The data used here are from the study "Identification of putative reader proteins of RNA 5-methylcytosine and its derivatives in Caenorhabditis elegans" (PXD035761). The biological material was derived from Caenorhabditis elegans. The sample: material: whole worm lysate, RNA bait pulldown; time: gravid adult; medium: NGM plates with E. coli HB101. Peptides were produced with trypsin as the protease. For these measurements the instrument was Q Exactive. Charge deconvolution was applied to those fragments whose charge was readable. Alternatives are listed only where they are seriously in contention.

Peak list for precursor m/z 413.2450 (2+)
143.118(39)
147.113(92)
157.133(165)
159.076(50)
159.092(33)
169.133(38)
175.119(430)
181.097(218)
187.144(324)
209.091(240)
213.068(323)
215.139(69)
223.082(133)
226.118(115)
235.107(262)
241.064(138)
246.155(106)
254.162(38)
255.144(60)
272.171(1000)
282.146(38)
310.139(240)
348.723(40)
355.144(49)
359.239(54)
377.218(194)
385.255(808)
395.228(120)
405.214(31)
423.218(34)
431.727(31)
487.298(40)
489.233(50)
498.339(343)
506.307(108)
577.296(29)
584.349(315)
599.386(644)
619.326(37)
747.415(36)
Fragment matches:
ion	m/z
y1	175.119
y2	272.171
y3	385.255
y4	498.339
y5	599.386
y6 2+	348.723
y2-H2O	254.162
y2-NH3	255.144
b2-H2O	209.091
b3-H2O	310.139
int TL-CO	187.144
int TL	215.139
Proposed sequence: EPTLLPR [firm]
Calculated monoisotopic mass: 824.4756 Da
Source protein: WD_REPEATS_REGION domain-containing protein (CELE_F49D11.10, A7DT40)
Residues the ladder does not order: none